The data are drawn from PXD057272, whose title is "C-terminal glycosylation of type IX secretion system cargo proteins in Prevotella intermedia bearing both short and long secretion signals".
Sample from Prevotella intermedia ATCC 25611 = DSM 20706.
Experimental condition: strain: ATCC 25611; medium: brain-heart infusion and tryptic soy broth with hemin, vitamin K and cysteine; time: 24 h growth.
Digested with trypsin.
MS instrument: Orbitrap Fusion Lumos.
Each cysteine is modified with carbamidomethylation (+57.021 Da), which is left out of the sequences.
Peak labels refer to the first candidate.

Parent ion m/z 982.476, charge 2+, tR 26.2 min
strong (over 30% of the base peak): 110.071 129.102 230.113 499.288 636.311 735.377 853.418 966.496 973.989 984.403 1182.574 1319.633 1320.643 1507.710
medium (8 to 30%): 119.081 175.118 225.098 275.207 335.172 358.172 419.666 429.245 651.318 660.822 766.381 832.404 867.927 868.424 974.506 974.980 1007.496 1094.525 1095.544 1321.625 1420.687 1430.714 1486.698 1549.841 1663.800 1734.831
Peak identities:
175.118  y1
766.381  y6
853.418  y7
966.496  y8
1095.544  y9
1182.574  y10
1319.633  y11
1420.687  y12
1507.710  y13
1663.800  y15
832.404  y15^2+
1734.831  y16
867.927  y16^2+
230.113  b2
358.172  b4
651.318  y11-H2O^2+
225.098  int. HS
110.071  imm H
868.424  y16^2+ iso1
1320.643  y11 iso1
Possible sequences:
1) TQAGVSTHSELSSQYNVR (confidence 99%)
Calculated monoisotopic mass: 1962.9395 Da
Matched intensity: 57%
Bond coverage: 12 of 17
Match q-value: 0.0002
Termini: one end was not made by the enzyme
Order not fixed by the main ion series: T1-Q2, S13-V17